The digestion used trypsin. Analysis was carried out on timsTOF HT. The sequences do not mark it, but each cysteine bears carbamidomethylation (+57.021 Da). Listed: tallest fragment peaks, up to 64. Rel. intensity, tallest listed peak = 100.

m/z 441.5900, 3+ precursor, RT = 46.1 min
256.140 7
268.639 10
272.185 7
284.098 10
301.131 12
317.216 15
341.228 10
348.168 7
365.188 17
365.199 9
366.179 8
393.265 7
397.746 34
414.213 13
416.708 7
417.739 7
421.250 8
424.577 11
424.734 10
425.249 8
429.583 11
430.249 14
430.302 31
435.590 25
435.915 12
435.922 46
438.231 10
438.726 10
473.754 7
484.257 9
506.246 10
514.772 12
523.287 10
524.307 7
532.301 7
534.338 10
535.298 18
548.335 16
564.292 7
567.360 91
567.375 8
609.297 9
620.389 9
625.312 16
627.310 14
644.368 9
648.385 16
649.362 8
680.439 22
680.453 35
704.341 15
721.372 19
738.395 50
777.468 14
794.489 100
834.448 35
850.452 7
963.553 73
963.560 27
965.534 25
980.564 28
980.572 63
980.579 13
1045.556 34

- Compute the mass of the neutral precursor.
  Take the m/z, subtract 1.00728, multiply what remains by 3, and you get 1321.748 Da.

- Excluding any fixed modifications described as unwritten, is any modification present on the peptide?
  None.

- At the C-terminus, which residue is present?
  Lysine, i.e. K.

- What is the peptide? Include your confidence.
  QTLWNLHLGIK, 0.99

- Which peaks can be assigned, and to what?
  317.216 [y3], 430.302 [y4], 567.360 [y5], 680.439 [y6], 794.489 [y7], 397.746 [y7 2+], 980.564 [y8], 777.468 [y7-NH3], 625.312 [b5-H2O], 738.395 [b6-H2O], 438.231 [b7-H2O 2+], 438.726 [b7-NH3 2+], 1045.556 [b9-H2O], 523.287 [b9-H2O 2+], 435.590 [prec-H2O 3+], 435.915 [prec-NH3 3+], 301.131 [int WN], 414.213 [int LWN]

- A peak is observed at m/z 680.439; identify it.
  The identity of the m/z 680.439 peak is y6: the last 6 residues (LHLGIK), charge 1+.